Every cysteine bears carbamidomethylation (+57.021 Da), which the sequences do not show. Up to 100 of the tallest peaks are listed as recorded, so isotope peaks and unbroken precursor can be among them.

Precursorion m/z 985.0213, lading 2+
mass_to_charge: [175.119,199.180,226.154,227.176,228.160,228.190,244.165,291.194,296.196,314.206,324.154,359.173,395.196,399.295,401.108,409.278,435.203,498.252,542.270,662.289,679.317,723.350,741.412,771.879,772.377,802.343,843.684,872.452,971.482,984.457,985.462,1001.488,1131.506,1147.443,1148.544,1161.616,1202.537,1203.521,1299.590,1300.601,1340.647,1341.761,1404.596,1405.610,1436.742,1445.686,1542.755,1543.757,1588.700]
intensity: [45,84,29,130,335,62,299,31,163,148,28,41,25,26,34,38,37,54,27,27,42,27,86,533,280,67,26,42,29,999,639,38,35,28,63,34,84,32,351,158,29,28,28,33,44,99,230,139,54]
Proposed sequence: LLSLPPEAFEMPLTADPK, secure, 99%
Formula: C91H145N19O27S
Theoretical neutral mass: 1968.0278 Da
Bonds covered: 8 of 17
Protein match: Hormone-sensitive lipase (LIPE, A0A5F5PSX1)
Position in protein: 586-603
Taxon: Equus caballus
Stretches of unproven order: P6-F9, P12-D16, P17-K18
Peaks accounted for: 199.180: a2, 226.154: y2-H2O, 227.176: b2, 244.165: y2, 296.196: b3-H2O, 314.206: b3, 324.154: internal PPE, 409.278: b4-H2O, 498.252: internal PLTAD, 723.350: y13++, 741.412: y7, 771.879: y14++, 772.377: y14++ iso1, 872.452: y8, 1001.488: y9, 1445.686: y13, 1542.755: y14, 1543.757: y14 iso1

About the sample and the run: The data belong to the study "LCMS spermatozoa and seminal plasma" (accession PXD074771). Taxon: Equus caballus. Paired proteomic comparison of seminal plasma and spermatozoa fractions obtained from the same ejaculates of adult stallions. The aim is to compare abundance-based functional specialization between the two semen compartments. Ejaculates separated into seminal plasma and sperm pellet; proteins digested and analysed by Vanquish nanoLC with Orbitrap Exploris 240 in DDA mode; Sequest HT search against horse UniProt proteome, 1% FDR. Proteins were proteolysed with trypsin. The spectra were recorded with HCD fragmentation.